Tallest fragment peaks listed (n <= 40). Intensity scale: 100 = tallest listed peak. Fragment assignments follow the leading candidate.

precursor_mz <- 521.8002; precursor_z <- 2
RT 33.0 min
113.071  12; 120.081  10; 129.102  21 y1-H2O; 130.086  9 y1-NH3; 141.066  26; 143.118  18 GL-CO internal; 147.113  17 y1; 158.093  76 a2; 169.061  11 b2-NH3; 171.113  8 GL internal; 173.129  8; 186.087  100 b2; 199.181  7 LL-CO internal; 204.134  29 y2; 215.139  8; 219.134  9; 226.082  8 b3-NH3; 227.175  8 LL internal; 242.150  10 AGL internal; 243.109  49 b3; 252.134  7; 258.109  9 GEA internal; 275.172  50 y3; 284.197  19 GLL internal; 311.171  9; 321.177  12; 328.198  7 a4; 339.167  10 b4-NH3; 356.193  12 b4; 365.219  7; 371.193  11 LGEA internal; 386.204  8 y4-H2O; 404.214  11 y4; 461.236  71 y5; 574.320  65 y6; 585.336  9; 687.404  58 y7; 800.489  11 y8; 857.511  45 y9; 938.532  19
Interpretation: NAGLLLGEAGK (confidence 99%)
Theoretical neutral mass: 1041.5819 Da; Intensity explained: 85%; Backbone bonds with an ion: 9 of 10; Protein match: Very long-chain specific acyl-CoA dehydrogenase, mitochondrial (ACADVL, P49748); Stretches of unproven order: N1-A2

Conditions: The material is from Homo sapiens. Fragmentation used: HCD.